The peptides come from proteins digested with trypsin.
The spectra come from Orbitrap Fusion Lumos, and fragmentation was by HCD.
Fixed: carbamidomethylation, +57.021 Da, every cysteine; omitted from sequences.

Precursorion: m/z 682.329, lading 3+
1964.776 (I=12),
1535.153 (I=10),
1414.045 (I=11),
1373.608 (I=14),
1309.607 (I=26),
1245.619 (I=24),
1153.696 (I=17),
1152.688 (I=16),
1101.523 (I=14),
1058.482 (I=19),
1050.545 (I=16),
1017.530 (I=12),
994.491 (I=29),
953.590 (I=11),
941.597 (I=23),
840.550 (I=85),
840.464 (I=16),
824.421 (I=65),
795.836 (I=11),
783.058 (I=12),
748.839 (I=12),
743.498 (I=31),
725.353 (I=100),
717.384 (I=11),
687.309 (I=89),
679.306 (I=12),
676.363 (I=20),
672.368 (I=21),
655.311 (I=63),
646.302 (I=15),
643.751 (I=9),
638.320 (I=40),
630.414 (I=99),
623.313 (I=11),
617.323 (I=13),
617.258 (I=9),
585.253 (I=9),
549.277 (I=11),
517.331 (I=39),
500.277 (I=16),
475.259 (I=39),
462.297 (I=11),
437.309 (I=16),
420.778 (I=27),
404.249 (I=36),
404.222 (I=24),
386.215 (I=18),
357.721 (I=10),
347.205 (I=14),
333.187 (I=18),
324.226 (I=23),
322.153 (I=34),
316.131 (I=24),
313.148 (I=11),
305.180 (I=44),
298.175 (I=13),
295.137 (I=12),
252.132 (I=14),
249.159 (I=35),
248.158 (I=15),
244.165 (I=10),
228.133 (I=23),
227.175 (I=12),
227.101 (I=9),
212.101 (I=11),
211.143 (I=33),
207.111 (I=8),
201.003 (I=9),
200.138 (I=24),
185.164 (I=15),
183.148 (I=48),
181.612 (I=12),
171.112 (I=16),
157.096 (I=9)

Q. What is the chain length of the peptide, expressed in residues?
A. 20 residues in total.

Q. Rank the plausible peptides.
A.
* VAGFSPIPAM(ox)SM(ox)VSYAAGTR | 0.99

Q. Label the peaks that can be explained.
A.
- 171.112: b2
- 200.138: a3
- 228.133: b3
- 298.175: SPI internal
- 316.131: PAM(ox) internal
- 333.187: y3
- 386.215: y4-18
- 404.222: y4
- 475.259: y5
- 638.320: y6
- 655.311: y13-64^2+
- 672.368: b7
- 687.309: y13^2+
- 725.353: y7
- 824.421: y8
- 840.464: b9
- 994.491: y10-64
- 1058.482: y10
- 1309.607: y13-64
- 1373.608: y13

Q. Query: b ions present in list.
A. b2, b3, b7 and b9.

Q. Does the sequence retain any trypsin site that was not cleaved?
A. There are none.

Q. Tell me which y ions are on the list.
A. y3, y4, y5, y6, y7, y8, y10 and y13.

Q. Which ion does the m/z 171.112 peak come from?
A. m/z 171.112 is labelled b2, which refers to the first 2 residues (VA), charge 1+.